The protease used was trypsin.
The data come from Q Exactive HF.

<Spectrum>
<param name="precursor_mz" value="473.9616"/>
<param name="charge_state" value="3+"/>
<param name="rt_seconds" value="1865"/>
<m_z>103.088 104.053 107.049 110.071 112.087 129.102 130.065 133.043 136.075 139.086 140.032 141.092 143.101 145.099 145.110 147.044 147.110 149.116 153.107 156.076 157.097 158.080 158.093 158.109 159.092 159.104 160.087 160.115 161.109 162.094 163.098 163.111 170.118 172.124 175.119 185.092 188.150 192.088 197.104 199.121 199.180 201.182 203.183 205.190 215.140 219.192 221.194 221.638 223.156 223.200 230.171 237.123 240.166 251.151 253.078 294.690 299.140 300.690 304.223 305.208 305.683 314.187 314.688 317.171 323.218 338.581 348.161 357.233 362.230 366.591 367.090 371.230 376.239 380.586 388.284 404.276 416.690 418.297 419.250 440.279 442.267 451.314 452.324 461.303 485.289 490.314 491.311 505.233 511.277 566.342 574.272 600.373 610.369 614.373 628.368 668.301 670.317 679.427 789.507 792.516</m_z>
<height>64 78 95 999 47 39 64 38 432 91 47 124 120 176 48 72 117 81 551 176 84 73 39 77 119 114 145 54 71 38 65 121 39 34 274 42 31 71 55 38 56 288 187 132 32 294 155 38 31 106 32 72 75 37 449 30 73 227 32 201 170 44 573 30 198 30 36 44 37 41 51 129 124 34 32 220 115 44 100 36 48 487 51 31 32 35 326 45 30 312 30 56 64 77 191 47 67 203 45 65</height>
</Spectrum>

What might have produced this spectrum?
(+304.21)-VSHLIDK(+304.21) [0.95]

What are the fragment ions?
ion	m/z
imm(H)	110.071
b3-H2O^2+	305.683
b3^2+	314.688
b4-H2O^2+	362.230
b4^2+	371.230
b1	404.276
y1	451.314
b6^2+	485.289
b2	491.311
y2	566.342
a3	600.373
b3	628.368
y3	679.427
y4	792.516

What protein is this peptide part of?
Uncharacterized protein (C7M84_012126, A0A423SZL6), residues 797 to 803.

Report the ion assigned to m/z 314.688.
At m/z 314.688: b3^2+, corresponding to the first 3 residues (VSH), charge 2+.

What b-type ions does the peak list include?
b1, b2, b3, b4 and b6.